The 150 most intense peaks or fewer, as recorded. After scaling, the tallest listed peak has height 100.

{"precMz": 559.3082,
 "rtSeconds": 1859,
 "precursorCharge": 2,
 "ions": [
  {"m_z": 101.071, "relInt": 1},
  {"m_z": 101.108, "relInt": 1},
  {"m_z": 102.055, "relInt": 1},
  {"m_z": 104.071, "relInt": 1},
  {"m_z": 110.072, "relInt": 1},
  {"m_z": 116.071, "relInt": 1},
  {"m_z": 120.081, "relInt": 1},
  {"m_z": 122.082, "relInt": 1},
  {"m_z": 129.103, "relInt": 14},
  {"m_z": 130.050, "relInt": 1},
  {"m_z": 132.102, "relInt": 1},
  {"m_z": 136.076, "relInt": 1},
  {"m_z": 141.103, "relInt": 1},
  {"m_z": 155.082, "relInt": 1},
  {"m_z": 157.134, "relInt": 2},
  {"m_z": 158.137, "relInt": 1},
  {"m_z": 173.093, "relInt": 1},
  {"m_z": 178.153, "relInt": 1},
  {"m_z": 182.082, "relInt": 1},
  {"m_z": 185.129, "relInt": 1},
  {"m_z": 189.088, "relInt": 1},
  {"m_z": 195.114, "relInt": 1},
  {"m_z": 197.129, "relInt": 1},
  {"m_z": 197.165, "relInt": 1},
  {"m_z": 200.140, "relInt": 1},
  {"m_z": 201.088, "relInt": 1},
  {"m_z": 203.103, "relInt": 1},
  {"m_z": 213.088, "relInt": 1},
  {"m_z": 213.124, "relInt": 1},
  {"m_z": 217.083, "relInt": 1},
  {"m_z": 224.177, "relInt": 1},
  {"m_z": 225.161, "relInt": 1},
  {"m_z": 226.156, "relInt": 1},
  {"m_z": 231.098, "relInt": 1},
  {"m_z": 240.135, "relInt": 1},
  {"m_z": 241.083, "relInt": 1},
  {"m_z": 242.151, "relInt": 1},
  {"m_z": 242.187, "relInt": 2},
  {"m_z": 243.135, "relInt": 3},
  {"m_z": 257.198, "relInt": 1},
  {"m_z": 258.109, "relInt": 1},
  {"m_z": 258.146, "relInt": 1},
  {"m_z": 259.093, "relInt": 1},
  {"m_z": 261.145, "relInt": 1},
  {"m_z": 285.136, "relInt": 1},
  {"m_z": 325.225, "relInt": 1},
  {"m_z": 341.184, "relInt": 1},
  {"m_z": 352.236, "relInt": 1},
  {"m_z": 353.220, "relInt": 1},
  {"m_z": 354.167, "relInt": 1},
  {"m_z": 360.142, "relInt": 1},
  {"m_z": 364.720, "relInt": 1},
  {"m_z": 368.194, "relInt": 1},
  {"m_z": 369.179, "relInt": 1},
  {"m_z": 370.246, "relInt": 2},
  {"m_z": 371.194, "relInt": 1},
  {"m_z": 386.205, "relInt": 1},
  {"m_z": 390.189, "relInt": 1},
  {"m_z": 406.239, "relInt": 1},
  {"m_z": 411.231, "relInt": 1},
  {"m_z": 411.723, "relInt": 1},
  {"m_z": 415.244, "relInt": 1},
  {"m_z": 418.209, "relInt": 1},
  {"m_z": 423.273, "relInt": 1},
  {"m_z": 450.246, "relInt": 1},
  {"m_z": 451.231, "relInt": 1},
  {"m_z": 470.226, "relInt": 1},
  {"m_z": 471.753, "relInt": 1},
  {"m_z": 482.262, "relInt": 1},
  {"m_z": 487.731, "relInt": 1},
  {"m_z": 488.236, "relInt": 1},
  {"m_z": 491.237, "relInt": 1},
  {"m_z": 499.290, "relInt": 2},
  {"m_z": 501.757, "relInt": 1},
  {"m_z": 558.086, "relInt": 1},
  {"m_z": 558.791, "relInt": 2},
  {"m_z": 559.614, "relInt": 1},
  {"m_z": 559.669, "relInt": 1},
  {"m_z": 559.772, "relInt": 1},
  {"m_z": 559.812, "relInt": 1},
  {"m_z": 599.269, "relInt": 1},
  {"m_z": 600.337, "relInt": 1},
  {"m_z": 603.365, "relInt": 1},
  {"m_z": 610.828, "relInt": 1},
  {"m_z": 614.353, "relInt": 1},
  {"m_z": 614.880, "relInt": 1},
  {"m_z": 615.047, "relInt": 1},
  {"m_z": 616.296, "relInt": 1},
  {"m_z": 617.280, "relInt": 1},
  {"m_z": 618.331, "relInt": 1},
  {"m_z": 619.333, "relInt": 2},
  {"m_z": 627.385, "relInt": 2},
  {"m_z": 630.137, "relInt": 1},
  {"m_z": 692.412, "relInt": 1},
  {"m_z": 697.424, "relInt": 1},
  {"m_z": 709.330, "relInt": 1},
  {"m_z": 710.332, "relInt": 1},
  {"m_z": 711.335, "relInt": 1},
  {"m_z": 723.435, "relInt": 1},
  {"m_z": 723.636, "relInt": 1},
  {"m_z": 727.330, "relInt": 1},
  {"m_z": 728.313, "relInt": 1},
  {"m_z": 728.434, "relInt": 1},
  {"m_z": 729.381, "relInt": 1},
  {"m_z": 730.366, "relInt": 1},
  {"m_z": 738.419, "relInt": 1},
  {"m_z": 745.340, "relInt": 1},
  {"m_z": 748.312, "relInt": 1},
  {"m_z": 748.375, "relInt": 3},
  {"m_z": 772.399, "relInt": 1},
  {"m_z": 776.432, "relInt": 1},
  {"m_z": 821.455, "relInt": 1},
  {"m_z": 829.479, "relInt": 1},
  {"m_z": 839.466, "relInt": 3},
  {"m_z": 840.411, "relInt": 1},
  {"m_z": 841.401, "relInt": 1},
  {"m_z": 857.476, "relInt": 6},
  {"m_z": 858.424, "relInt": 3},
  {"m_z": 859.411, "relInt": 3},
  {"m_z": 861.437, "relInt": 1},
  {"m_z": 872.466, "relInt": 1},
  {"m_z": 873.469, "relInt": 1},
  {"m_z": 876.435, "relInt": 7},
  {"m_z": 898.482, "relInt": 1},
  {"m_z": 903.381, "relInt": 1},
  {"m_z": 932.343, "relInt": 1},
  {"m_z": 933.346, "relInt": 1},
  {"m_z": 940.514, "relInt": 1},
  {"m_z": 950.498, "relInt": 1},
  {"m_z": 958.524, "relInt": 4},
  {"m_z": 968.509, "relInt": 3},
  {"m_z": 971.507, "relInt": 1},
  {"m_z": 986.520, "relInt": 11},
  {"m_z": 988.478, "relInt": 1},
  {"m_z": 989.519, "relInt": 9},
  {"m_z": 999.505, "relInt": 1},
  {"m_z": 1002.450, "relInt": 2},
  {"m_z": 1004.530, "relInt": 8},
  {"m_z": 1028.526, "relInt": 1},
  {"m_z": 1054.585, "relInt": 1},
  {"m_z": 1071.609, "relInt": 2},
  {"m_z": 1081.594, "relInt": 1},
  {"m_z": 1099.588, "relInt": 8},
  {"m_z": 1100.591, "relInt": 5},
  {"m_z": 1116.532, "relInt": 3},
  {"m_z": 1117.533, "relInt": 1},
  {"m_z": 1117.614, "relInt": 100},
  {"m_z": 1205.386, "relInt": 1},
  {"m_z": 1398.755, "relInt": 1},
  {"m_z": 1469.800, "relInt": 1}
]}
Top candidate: KLQEKTEEL (confident)
Modifications: none
Error: -0.7 ppm
Share of listed intensity explained: 65%
Bond coverage: 8 of 8
From protein: Unconventional myosin-Vc (MYO5C, Q9NQX4)
Taxon: Homo sapiens
Order not shown by the fragments: none
Fragment matches: 101.07 Imm-Q | 101.11 a1 | 102.06 Imm-E | 132.10 y1 | 224.18 b2-H2O | 225.16 b2-NH3 | 242.19 b2 | 243.14 y2-H2O | 261.15 y2 | 352.24 b3-H2O | 353.22 b3-NH3 | 360.14 int. TEE | 364.72 b6 2+ | 368.19 int. QEK-H2O | 370.25 b3 | 371.19 int. LQE | 386.21 int. QEK | 390.19 y3 | 482.26 b4-NH3 | 488.24 int. EKTE | 491.24 y4 | 499.29 b4 | 619.33 y5 | 627.39 b5 | 728.43 b6 | 730.37 y6-H2O | 748.38 y6 | 829.48 a7 | 839.47 b7-H2O | 857.48 b7 | 858.42 y7-H2O | 859.41 y7-NH3 | 876.44 y7 | 958.52 a8 | 968.51 b8-H2O | 971.51 y8-H2O | 986.52 b8 | 989.52 y8 | 1117.61 prec

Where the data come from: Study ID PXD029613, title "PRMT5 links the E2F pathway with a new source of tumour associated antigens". organism=Homo sapiens. Protease treatment was omitted before the peptides were measured. Instrument of acquisition: Orbitrap Fusion Lumos.